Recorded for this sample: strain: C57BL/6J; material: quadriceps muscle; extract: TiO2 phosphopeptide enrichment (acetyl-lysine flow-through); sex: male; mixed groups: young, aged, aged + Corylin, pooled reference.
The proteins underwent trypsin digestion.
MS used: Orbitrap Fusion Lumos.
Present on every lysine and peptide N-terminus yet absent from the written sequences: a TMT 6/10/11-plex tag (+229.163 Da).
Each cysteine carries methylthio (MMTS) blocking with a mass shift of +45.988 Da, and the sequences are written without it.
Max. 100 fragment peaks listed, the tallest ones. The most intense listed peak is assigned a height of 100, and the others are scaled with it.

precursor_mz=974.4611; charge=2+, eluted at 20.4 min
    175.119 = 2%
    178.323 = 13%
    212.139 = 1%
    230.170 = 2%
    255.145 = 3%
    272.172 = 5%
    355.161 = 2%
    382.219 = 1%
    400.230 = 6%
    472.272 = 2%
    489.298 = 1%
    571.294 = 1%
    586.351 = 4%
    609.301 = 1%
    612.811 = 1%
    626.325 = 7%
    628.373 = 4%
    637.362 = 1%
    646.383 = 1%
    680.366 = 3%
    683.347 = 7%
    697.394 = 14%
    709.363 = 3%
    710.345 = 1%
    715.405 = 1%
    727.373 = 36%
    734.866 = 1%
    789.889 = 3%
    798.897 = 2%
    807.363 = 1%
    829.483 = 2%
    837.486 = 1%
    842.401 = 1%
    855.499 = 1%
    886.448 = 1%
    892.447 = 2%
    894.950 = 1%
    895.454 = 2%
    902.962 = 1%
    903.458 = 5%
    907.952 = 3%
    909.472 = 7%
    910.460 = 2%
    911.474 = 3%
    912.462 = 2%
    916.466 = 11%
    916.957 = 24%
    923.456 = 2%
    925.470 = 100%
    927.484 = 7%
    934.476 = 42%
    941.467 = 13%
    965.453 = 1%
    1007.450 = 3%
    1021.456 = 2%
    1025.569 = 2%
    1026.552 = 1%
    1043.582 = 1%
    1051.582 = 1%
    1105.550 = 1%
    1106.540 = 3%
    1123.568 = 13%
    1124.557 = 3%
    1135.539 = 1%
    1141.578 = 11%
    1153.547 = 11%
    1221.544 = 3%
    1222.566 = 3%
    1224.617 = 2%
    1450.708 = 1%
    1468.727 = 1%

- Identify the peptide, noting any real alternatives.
  GGQRS(+79.97)PDVDTPEQPR (0.99)

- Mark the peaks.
  y1 175.119 | cleaved tag 230.170 | y2-NH3 255.145 | y2 272.172 | int. PEQ 355.161 | y3-H2O 382.219 | y3 400.230 | b3 472.272 | y5-NH3 609.301 | b10-H3PO4 2+ 612.811 | y5 626.325 | b4 628.373 | b5-H3PO4 697.394 | y6-H2O 709.363 | y6-NH3 710.345 | y6 727.373 | b13-H3PO4 2+ 789.889 | y7 842.401 | b7-H3PO4 909.472 | y8-H2O 923.456 | precursor-H3PO4 2+ 925.470 | y8 941.467 | precursor-H2O 2+ 965.453 | b7 1007.450 | b9-H3PO4 1123.568 | y10-H2O 1135.539 | y10 1153.547 | b9 1221.544 | y11-H3PO4 1222.566 | b10-H3PO4 1224.617 | b12-H3PO4 1450.708